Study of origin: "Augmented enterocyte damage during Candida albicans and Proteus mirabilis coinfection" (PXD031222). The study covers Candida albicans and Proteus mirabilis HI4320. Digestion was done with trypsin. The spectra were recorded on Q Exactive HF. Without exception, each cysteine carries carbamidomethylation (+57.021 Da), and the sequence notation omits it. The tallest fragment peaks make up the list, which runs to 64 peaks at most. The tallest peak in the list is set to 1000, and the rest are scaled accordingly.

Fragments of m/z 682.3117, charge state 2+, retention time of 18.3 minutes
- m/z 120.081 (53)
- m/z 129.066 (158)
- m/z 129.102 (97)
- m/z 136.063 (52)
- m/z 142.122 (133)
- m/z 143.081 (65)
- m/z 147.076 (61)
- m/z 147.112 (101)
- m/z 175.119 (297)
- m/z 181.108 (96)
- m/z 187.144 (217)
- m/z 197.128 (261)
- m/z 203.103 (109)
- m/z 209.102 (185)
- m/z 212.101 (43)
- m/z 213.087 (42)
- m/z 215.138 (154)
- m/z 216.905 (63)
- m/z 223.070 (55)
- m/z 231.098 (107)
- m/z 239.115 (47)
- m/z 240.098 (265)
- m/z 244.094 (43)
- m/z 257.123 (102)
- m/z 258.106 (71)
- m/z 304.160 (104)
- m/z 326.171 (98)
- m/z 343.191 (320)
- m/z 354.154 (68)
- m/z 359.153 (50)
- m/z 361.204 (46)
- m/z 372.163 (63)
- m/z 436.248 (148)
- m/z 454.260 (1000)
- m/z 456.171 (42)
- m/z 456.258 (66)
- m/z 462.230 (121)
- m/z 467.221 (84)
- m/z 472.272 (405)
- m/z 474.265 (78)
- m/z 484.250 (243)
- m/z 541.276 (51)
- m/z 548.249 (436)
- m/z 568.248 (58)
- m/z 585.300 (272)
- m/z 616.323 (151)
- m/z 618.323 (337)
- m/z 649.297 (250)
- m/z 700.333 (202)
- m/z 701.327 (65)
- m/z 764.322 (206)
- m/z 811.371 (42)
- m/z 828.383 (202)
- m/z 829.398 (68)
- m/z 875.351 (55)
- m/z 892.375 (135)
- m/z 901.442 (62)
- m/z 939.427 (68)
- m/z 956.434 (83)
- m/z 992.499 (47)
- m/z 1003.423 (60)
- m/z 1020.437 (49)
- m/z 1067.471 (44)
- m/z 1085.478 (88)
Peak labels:
175.119  y(1) +R
304.160  y(2) +E
548.249  y(4) +PM[Oxidation]
649.297  y(5) +T
764.322  y(6) +D
892.375  y(7) +Q
1020.437  y(8) +Q
215.138  b(2) +IT
484.250  y(4)-CH4SO
585.300  y(5)-CH4SO
828.383  y(7)-CH4SO
875.351  y(7)-NH3
956.434  y(8)-CH4SO
1085.478  y(9)-CH4SO
197.128  b(2)-H2O
326.171  b(3)-H2O
187.144  a(2)
359.153  internal TEQ
Peptide: ITEQQDTPM[Oxidation]ER - very high
Modified residues: oxidation on M9
Molecular formula: C54H90N16O23S
Precursor error: +0.2 ppm
Explained intensity: 36%
Bond coverage: 8 of 10
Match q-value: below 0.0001
From protein: Poly(A) polymerase I (pcnB, B4EUD5)
Protein's organism: Proteus mirabilis
Precursor neutral mass: 1362.609 Da